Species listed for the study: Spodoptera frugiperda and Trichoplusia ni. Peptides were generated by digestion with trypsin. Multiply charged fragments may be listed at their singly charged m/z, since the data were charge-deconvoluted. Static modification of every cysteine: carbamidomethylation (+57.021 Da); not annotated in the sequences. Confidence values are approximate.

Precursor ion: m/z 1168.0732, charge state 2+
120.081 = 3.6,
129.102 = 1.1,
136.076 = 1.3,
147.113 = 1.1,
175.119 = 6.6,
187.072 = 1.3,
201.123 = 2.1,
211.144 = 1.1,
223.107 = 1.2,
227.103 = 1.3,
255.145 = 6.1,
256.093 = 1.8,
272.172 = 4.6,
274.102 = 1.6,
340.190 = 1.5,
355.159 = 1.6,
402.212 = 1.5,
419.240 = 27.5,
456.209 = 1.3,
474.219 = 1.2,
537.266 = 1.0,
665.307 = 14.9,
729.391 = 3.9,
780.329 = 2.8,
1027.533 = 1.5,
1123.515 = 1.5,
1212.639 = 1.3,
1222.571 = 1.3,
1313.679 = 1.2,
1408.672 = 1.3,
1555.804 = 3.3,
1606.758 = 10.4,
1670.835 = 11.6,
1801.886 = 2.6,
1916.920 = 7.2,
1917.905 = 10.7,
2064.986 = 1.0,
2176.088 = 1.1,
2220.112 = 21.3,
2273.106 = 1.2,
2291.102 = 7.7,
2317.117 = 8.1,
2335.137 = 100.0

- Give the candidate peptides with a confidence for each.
  DASVTVRPTWVTIEDMDFPR
Confidence: 99%
Competing matches: none close

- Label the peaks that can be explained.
  175.119 y1, 272.172 y2, 419.240 y3, 665.307 y5, 780.329 y6, 1123.515 y9, 1222.571 y10, 1408.672 y11, 1606.758 y13, 2220.112 y19, 187.072 b2, 274.102 b3, 474.219 b5, 729.391 b7, 1212.639 b11, 1313.679 b12, 1555.804 b14, 1670.835 b15, 1801.886 b16, 1916.920 b17, 255.145 y2-NH3, 402.212 y3-NH3, 256.093 b3-H2O, 355.159 b4-H2O, 456.209 b5-H2O, 2335.137 precursor, 201.123 int. VT, 120.081 imm F

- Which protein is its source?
  Eukaryotic translation initiation factor 3 subunit D (LOC118264749, A0A2H1VFC7, Spodoptera frugiperda), residues 155 to 174 (shared; other genes: 1).

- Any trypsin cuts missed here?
  It has none.